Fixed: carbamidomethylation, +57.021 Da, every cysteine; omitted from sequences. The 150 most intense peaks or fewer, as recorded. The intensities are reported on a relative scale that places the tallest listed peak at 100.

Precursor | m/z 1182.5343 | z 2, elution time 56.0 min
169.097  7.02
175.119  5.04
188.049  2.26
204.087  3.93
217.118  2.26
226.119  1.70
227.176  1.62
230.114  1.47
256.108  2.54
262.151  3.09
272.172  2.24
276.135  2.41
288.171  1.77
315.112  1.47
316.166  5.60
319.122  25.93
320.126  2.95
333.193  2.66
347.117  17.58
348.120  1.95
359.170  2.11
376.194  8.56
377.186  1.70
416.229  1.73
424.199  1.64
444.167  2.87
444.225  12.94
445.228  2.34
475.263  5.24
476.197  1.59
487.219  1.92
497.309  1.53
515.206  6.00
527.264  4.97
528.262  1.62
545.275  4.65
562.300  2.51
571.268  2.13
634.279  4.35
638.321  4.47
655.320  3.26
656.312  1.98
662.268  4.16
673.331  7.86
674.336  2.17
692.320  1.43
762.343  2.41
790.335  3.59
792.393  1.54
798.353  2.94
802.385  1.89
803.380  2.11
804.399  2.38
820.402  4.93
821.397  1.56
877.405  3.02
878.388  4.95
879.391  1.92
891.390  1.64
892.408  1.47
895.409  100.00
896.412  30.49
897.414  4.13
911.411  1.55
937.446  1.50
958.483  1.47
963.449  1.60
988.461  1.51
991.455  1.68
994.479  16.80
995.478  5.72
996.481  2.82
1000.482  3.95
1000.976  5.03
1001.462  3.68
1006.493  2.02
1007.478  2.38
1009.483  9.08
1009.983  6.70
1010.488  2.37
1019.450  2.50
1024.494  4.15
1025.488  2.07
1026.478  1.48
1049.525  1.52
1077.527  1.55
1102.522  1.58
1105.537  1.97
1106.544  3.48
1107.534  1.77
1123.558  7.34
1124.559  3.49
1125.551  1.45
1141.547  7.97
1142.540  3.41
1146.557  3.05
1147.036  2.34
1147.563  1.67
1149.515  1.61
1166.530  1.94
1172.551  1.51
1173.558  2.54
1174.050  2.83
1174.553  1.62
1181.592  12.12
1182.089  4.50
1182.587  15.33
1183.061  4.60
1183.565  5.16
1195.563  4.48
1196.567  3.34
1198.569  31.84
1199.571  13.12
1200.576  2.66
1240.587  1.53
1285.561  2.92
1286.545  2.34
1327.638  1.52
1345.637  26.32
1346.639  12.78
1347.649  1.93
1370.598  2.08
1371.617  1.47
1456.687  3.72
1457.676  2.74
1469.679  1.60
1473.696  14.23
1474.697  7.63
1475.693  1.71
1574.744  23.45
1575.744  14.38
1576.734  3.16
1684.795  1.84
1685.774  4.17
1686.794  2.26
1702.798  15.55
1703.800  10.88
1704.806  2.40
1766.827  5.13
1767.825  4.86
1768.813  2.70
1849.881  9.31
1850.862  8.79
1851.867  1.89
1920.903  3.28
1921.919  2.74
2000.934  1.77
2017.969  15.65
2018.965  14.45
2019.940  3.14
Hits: {"CWPAFQTQFGFVPCYVNSR": "secure, 99%"}
Calculated monoisotopic mass: 2363.0616 Da | Explained intensity: 71% | Backbone bonds with an ion: 18 of 18 | Precursor neutral mass: 2363.054 Da | Order not shown by the fragments: none
Marked peaks: y1+ 175.119, y2+ 262.151, y3+ 376.194, y4+ 475.263, y5+ 638.321, y6+ 798.353, y7+ 895.409, y8+ 994.479, y9+ 1141.547, y10+ 1198.569, y11+ 1345.637, y12+ 1473.696, y13+ 1574.744, y14+ 1702.798, y15+ 1849.881, y16+ 1920.903, y17+ 2017.969, y17++ 1009.483, y18++ 1102.522, b2+ 347.117, b3+ 444.167, b4+ 515.206, b6+ 790.335, b7+ 891.390, b8+ 1019.450, b11+ 1370.598, b12+ 1469.679, y3-NH3+ 359.170, y7-H2O+ 877.405, y7-NH3+ 878.388, y11-H2O+ 1327.638, y14-H2O+ 1684.795, y14-NH3+ 1685.774, y17-NH3+ 2000.934, y17-H2O++ 1000.482, a2+ 319.122, a6+ 762.343, int. PA 169.097, int. QT 230.114, int. FQ 276.135, int. PAF 316.166, int. PAFQ 444.225, int. PAFQT 545.275, int. PAFQTQ 673.331, a2+ M+1 320.126, b2+ M+1 348.120, int. PAFQ M+1 445.228, int. PAFQTQ M+1 674.336, y7-NH3+ M+1 879.391, y7+ M+1 896.412, y7+ M+2 897.414, y8+ M+1 995.478, y8+ M+2 996.481, y17-H2O++ M+1 1000.976, y17++ M+1 1009.983, y17++ M+2 1010.488, y10+ M+1 1199.571, y10+ M+2 1200.576, y11+ M+1 1346.639, y11+ M+2 1347.649, y12+ M+1 1474.697, y12+ M+2 1475.693, y13+ M+1 1575.744, y13+ M+2 1576.734, y14+ M+1 1703.800, y14+ M+2 1704.806, y16+ M+1 1921.919, y17+ M+1 2018.965

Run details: For digestion, trypsin was used.